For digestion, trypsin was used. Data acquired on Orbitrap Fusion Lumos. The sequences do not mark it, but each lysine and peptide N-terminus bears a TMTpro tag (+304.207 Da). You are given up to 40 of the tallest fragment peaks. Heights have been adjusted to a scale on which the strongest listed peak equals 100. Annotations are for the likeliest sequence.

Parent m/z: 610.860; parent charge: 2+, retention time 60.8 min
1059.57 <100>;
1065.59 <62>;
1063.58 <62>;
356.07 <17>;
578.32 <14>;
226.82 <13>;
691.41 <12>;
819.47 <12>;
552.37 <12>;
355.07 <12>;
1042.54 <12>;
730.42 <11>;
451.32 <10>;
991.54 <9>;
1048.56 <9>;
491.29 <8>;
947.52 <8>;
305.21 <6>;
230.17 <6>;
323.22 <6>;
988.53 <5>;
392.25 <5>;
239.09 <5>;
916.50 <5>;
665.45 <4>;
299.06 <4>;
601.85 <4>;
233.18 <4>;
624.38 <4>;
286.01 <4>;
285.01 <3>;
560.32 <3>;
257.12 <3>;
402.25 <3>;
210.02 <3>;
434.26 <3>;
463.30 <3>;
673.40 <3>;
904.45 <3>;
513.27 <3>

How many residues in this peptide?
The peptide is 7 residues long.

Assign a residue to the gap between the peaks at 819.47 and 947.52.
Difference 128.05, in line with glutamine (Q) (residue mass 128.06).

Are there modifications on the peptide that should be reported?
None to report.

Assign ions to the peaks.
402.25 = y(3); 730.42 = y(6); 491.29 = b(1); 578.32 = b(2); 691.41 = b(3); 819.47 = b(4); 947.52 = b(5); 513.27 = y(4)-NH3; 560.32 = b(2)-H2O; 673.40 = b(3)-H2O; 463.30 = a(1); 601.85 = p-H2O^2; 305.21 = tag ion

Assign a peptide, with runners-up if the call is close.
- WSLQQVR (99%)

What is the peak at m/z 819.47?
For m/z 819.47, the assignment is b(4): the first 4 residues (WSLQ), charge 1+.